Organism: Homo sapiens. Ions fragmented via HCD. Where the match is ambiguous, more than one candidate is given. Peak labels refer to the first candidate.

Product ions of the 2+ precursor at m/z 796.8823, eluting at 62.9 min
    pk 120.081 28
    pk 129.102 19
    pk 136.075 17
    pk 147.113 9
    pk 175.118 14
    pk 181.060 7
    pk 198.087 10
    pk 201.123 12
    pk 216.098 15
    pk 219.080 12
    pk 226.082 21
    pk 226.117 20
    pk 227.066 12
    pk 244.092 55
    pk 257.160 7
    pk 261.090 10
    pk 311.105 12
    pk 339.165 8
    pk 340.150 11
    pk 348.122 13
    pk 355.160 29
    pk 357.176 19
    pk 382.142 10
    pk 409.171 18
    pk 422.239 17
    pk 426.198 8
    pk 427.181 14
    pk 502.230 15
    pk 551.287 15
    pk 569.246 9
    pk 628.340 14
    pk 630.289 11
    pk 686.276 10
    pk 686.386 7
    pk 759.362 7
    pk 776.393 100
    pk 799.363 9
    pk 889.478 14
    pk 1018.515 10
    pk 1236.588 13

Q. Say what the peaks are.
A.
147.11  y1 +K
422.24  y3 +FQ
551.29  y4 +E
776.39  y6 +PQ
889.48  y7 +I
1018.52  y8 +E
1236.59  y10 +SM
244.09  b2 +QD
357.18  b3 +I
129.10  y1-H2O
257.16  y2-H2O
759.36  y6-NH3
226.08  b2-H2O
227.07  b2-NH3
339.17  b3-H2O
340.15  b3-NH3
426.20  b4-H2O
427.18  b4-NH3
686.28  b6-H2O
799.36  b7-H2O
216.10  a2
201.12  internal IS
219.08  internal SM
226.12  internal PQ
261.09  internal ME
348.12  internal SME
355.16  internal PQE
502.23  internal PQEF
630.29  internal PQEFQ
120.08  F immonium

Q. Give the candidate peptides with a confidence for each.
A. QDISMEIPQEFQK [firm]

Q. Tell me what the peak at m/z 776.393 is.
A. m/z 776.393 corresponds to y6, i.e. the last 6 residues (PQEFQK), charge 1+.